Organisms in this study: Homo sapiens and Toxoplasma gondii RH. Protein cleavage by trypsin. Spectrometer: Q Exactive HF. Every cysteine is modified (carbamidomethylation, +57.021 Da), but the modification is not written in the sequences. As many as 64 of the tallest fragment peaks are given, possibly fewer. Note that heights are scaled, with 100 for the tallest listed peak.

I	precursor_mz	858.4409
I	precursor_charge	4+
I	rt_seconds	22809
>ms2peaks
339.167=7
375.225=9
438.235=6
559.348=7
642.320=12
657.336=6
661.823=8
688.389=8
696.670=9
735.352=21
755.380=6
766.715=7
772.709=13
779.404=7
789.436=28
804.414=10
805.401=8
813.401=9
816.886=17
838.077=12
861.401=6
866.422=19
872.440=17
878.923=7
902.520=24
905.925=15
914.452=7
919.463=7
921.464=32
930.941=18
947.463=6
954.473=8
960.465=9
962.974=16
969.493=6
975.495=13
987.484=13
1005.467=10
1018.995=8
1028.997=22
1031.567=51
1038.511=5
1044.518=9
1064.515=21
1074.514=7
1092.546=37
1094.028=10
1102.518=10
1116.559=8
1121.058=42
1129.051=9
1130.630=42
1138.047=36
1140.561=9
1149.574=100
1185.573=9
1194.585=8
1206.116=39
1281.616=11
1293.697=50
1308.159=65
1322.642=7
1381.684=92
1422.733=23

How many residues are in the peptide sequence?
The peptide is 32 residues long.

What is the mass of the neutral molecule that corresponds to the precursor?
(m/z − 1.00728) × 4 = 3429.734 Da.

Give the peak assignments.
y3 375.225; y5 559.348; y6 688.389; y21+++ 766.715; y7 789.436; y22+++ 804.414; y24+++ 872.440; y8 902.520; y25+++ 921.464; y26+++ 954.473; y17++ 975.495; y9 1031.567; y19++ 1092.546; b11-NH3 1116.559; y20++ 1121.058; y10 1130.630; y21-H2O++ 1140.561; y21++ 1149.574; y22++ 1206.116; y11 1293.697; y24++ 1308.159; y25++ 1381.684; y12 1422.733

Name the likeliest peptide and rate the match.
1. VNPASTVFGFLGGPHGVFSHEYVELTEAIIDK: firm

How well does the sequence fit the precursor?
The error is +2.9 ppm relative to the theoretical m/z of 858.4384.

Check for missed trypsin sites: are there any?
No site was missed.

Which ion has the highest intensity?
m/z 1149.574 is y21++: the last 21 residues (GGPHGVFSHEYVELTEAIIDK), charge 2+.